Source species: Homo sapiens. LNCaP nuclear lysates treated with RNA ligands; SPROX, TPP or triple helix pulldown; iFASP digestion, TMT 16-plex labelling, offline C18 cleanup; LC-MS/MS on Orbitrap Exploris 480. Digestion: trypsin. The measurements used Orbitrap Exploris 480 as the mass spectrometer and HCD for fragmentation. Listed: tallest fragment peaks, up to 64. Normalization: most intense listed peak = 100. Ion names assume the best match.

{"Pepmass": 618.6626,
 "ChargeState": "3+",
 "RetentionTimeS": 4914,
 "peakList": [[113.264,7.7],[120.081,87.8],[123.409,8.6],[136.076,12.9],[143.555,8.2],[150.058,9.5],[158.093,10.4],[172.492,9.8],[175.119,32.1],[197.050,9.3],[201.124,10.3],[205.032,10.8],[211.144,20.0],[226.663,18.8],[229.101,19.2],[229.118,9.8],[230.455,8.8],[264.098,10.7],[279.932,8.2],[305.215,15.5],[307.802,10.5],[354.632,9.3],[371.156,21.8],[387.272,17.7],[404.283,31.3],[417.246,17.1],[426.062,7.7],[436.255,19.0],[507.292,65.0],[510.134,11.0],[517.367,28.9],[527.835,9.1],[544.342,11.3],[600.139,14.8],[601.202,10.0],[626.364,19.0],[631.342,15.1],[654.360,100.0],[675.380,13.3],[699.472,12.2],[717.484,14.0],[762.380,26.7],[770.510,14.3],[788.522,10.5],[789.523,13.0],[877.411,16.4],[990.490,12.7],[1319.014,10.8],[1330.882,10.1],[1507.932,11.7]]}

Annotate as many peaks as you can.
{"120.081": "imm(F)", "158.093": "y1-NH3+", "175.119": "y1+", "201.124": "LD-CO internal", "211.144": "PL internal", "229.118": "LD internal", "305.215": "cleaved tag", "417.246": "y3+", "436.255": "b1+", "507.292": "b2+", "626.364": "a3+", "631.342": "y5+", "654.360": "b3+", "762.380": "y6+", "877.411": "y7+", "990.490": "y8+"}

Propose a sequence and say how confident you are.
* (tmtpro)-MAFPLLDMVDLER - 99%